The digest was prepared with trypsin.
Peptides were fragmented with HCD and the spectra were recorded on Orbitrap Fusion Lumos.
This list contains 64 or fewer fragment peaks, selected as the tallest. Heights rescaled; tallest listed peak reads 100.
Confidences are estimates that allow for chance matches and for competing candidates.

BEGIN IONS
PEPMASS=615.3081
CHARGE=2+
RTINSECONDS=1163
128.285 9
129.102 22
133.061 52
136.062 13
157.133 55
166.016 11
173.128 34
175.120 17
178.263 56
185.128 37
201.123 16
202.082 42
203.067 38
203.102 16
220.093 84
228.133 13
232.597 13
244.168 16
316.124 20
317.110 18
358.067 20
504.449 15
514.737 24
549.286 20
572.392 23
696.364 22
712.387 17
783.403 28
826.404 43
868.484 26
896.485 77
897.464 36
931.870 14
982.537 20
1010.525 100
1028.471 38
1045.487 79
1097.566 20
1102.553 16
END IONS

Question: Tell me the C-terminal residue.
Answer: Asparagine, symbol N.

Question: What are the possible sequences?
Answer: LAPREESLNSN
How sure: high

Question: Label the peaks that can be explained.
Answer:
133.061 → y1+
157.133 → a2+
173.128 → int. SL-CO
185.128 → b2+
201.123 → int. SL
202.082 → y2-H2O+
203.067 → y2-NH3+
220.093 → y2+
228.133 → int. LN
316.124 → y3-H2O+
317.110 → y3-NH3+
514.737 → y9-NH3++
549.286 → b10++
696.364 → b6+
783.403 → b7+
868.484 → a8+
896.485 → b8+
982.537 → a9+
1010.525 → b9+
1028.471 → y9-NH3+
1045.487 → y9+
1097.566 → b10+

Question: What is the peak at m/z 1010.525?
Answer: That's b9+ at m/z 1010.525, in other words the first 9 residues (LAPREESLN), charge 1+.

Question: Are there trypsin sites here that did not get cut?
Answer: 1, namely after R4.

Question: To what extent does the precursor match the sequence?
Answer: Error in ppm: -2.5 (calculated m/z 615.3097).